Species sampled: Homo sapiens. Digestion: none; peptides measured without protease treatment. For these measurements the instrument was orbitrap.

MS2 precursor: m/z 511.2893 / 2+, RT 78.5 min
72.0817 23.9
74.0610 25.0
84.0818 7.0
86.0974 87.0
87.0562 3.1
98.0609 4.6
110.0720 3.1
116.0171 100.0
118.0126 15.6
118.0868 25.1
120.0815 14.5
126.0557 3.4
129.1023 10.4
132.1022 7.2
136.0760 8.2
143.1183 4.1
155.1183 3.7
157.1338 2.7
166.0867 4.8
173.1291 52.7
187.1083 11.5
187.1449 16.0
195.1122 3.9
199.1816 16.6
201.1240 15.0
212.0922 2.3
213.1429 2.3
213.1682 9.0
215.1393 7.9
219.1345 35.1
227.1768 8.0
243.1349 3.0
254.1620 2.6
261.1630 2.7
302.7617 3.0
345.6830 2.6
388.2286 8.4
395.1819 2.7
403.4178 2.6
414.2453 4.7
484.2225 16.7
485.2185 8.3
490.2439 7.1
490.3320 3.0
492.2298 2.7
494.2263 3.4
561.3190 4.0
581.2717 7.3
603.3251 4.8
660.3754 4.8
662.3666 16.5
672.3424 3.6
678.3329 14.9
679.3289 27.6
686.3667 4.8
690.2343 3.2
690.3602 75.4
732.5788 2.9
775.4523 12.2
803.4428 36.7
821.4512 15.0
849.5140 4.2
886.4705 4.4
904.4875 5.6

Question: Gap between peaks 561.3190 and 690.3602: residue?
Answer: With a residue mass of 129.0426, glutamate (E) matches the gap of 129.0412.

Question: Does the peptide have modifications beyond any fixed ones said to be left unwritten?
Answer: No, none.

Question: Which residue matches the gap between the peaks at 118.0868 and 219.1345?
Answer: The step is 101.0477; threonine (T) has residue mass 101.0477 and matches it.

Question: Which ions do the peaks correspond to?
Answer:
* 118.0868 = y1
* 219.1345 = y2
* 821.4512 = y7
* 201.1240 = b2
* 414.2453 = b4
* 561.3190 = b5
* 690.3602 = b6
* 345.6830 = b6²⁺
* 803.4428 = b7
* 904.4875 = b8
* 672.3424 = b6-H2O
* 886.4705 = b8-H2O
* 173.1291 = a2
* 662.3666 = a6
* 775.4523 = a7
* 187.1449 = int IT-CO
* 215.1393 = int IT
* 243.1349 = int EI
* 490.2439 = int GRFE
* 72.0817 = imm. V
* 74.0610 = imm. T
* 86.0974 = imm. L/I
* 120.0815 = imm. F

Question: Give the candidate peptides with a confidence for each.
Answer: {"SLGRFEITV": 0.99}

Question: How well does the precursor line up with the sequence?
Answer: Against the calculated m/z of 511.2875, the error is +3.6 ppm.